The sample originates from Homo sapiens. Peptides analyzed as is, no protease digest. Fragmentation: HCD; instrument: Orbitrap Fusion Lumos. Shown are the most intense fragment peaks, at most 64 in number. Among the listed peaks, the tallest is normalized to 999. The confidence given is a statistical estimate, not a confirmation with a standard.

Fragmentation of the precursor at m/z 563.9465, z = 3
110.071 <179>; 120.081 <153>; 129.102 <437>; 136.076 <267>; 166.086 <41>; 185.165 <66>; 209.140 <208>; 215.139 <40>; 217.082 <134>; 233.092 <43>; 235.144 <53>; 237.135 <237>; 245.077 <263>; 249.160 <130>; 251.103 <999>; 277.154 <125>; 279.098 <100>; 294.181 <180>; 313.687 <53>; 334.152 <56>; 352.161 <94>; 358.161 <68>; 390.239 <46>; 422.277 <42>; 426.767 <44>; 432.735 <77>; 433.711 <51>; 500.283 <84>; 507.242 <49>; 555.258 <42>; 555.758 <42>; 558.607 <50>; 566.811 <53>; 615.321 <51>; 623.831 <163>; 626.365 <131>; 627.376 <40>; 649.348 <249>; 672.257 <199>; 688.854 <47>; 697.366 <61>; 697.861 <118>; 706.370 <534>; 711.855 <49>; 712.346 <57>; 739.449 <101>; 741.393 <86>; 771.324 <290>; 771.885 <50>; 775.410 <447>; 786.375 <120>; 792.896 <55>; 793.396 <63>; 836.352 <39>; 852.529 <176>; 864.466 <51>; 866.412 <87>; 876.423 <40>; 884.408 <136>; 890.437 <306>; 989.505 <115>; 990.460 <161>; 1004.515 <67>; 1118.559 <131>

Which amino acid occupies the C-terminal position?
F (phenylalanine).

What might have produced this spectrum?
DYNGERTLDGFKKF (very high, 99%)

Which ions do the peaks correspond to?
120.081 is F immonium, 136.076 is Y immonium, 166.086 is y1, 251.103 is a2, 277.154 is y2-17, 279.098 is b2, 294.181 is y2, 313.687 is y5^2+, 422.277 is y3, 500.283 is ERTL internal, 626.365 is y5, 649.348 is y11^2+, 697.366 is y12-18^2+, 697.861 is y12-17^2+, 706.370 is y12^2+, 741.393 is y6, 836.352 is b7

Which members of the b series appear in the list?
b2 and b7.

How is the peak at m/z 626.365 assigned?
For m/z 626.365, the assignment is y5: the last 5 residues (GFKKF), charge 1+.

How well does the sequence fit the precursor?
Theoretical m/z = 563.9459, thus error = +1.1 ppm.